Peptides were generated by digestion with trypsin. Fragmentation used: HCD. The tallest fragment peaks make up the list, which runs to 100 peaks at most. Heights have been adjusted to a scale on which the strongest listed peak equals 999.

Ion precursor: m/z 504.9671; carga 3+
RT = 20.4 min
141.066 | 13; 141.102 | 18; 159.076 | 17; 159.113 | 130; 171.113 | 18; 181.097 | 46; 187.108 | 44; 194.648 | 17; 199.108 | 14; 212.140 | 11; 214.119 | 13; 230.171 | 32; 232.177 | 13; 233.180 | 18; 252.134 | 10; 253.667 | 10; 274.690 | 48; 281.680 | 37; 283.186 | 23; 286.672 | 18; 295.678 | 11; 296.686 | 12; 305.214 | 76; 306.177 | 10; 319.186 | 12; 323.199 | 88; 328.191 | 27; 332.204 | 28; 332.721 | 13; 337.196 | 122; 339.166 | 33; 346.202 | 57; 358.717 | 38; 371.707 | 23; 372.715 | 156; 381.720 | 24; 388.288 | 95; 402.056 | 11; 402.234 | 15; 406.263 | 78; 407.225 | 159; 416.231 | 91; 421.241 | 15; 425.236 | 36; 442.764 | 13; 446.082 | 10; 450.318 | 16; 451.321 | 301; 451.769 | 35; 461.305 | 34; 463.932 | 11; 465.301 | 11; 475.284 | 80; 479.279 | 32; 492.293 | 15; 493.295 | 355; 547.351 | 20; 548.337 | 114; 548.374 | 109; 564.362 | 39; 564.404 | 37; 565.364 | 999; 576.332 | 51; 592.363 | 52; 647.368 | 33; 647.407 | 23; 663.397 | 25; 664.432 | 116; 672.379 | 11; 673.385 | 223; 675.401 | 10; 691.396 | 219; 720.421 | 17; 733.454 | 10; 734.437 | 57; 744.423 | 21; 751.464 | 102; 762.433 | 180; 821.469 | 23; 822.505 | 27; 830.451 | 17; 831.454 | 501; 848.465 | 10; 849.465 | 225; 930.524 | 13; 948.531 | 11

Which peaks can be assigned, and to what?
451.321 y1; 565.364 y2; 283.186 y2++; 664.432 y3; 332.721 y3++; 751.464 y4; 822.505 y5; 406.263 b1; 493.295 b2; 691.396 b4; 762.433 b5; 849.465 b6; 948.531 b7; 547.351 y2-H2O; 548.337 y2-NH3; 647.407 y3-NH3; 733.454 y4-H2O; 734.437 y4-NH3; 475.284 b2-H2O; 673.385 b4-H2O; 744.423 b5-H2O; 831.454 b6-H2O; 930.524 b7-H2O; 465.301 a2; 663.397 a4; 821.469 a6; 141.066 int. AS-H2O; 159.076 int. AS; 159.113 int. SV-CO; 171.113 int. PT-CO; 181.097 int. PT-H2O; 187.108 int. SV; 199.108 int. PT; 214.119 int. VN; 305.214 whole tag

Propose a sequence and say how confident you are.
[TMTpro]-TSPTASVNK[TMTpro], 99%

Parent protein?
Soluble lamin-associated protein of 75 kDa (Fam169a, Q5XG69), residues 358 to 366.